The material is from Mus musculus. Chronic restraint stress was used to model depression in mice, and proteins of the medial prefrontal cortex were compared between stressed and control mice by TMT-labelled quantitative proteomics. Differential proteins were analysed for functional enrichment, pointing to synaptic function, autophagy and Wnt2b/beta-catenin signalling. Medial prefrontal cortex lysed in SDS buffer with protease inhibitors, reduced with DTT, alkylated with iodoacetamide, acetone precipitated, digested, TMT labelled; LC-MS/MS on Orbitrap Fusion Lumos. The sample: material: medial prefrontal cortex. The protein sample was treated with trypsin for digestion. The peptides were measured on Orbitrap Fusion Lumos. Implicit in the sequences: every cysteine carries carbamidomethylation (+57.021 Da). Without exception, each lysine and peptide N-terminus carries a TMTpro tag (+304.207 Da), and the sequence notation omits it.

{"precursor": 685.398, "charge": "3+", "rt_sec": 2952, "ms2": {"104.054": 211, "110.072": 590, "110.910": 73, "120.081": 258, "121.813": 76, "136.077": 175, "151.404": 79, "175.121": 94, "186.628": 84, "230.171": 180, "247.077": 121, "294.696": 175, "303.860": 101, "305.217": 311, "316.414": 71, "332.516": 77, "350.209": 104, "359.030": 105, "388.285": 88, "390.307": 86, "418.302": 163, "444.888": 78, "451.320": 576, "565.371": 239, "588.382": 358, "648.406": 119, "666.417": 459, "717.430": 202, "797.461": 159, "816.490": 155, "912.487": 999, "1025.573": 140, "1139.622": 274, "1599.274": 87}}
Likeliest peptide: LFTMDLNVVEHK
P(correct): 90%
Alternative assignments: nothing close
Modifications: only the fixed ones | Formula: C81[13C]14H154N18[15N]4O25S | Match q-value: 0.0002 | Species: Mus musculus | Neutral mass: 2053.172 Da
Peak assignments: 912.487 [b5]; 110.072 [H immonium]; 451.320 [y1]; 666.417 [b3]; 588.382 [y2]; 305.217 [whole tag]; 1139.622 [b7]; 120.081 [F immonium]; 565.371 [b2]; 104.054 [M immonium]; 717.430 [y3]; 294.696 [y2 2+]; 418.302 [b1]; 797.461 [b4]; 816.490 [y4]; 1025.573 [b6]; 247.077 [int MD]; 648.406 [b3-H2O]; 350.209 [y3-H2O 2+]; 390.307 [a1]